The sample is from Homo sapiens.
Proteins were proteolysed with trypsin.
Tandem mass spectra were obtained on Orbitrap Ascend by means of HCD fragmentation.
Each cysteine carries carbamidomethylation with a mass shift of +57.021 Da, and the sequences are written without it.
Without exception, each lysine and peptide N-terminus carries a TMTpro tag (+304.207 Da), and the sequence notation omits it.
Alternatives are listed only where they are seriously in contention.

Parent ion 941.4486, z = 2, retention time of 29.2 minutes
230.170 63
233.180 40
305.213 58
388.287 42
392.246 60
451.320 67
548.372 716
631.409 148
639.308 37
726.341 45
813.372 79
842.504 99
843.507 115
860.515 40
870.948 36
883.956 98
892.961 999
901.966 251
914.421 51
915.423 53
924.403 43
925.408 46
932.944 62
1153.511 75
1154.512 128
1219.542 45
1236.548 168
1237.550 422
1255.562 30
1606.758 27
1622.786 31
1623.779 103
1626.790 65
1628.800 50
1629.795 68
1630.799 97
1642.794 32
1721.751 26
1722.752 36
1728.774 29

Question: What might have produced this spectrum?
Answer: SSCSSEPNT[+79.9663]PK
Conf.: 99%

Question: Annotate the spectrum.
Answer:
451.320  y1
548.372  y2
392.246  b1
639.308  b3
726.341  b4
813.372  b5
1153.511  b8
631.409  y3-H3PO4
842.504  y5-H3PO4
924.403  b6-H2O
1236.548  b9-H3PO4
305.213  tag ion
925.408  b6-H2O 13C

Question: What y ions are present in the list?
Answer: y1 and y2.

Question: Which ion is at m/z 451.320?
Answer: At m/z 451.320: y1, corresponding to the last residue (K), charge 1+.

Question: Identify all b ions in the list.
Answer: b1, b3, b4, b5 and b8.